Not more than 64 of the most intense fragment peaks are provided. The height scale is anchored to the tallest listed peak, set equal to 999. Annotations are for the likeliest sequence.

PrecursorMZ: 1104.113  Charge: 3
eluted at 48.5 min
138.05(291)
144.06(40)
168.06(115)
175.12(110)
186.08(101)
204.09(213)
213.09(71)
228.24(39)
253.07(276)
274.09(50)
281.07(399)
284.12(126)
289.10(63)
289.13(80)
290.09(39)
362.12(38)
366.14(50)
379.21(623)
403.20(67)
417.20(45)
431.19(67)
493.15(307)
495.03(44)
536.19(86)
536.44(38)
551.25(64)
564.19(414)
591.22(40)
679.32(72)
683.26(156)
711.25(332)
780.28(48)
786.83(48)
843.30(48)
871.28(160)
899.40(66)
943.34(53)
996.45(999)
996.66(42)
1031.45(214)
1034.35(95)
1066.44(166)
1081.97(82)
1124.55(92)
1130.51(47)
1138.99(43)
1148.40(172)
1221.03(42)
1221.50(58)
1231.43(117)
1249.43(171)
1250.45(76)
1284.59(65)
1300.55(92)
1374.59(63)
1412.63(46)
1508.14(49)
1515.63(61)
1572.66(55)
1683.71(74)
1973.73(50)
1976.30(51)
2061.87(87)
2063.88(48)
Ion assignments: 175.12 (y1+); 213.09 (internal PD); 253.07 (a2+); 281.07 (b2+); 284.12 (internal PDA); 289.10 (internal C(cam)Q); 289.13 (internal C(cam)K); 379.21 (y3+); 431.19 (internal PDAF); 493.15 (b4+); 536.19 (a5+); 551.25 (y5+); 564.19 (b5+); 591.22 (internal PDAFC(cam)); 679.32 (y6+); 683.26 (a6+); 711.25 (b6+); 786.83 (y13++); 871.28 (b7+); 899.40 (y8+); 996.45 (y9+); 1031.45 (y18++); 1034.35 (b8+); 1081.97 (y19++); 1124.55 (y10+); 1138.99 (y20++); 1148.40 (b9+); 1231.43 (b10-H2O+); 1249.43 (b10+); 1284.59 (y11+); 1300.55 (y22++); 1412.63 (y12+); 1515.63 (y26++); 1572.66 (y13+); 2061.87 (y18+)
Leading candidate: C(pyrocam)HPDAFC(cam)YNTPGSFTC(cam)QC(cam)KPGYQGDGFR
Posterior probability: 0.75

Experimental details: The specimen is from Mus musculus. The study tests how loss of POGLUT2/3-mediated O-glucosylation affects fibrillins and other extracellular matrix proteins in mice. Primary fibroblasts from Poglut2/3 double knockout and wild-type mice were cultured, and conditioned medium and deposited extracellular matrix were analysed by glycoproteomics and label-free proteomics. Enzymatic digestion was performed using trypsin. Instrument = Q Exactive; fragmentation = HCD.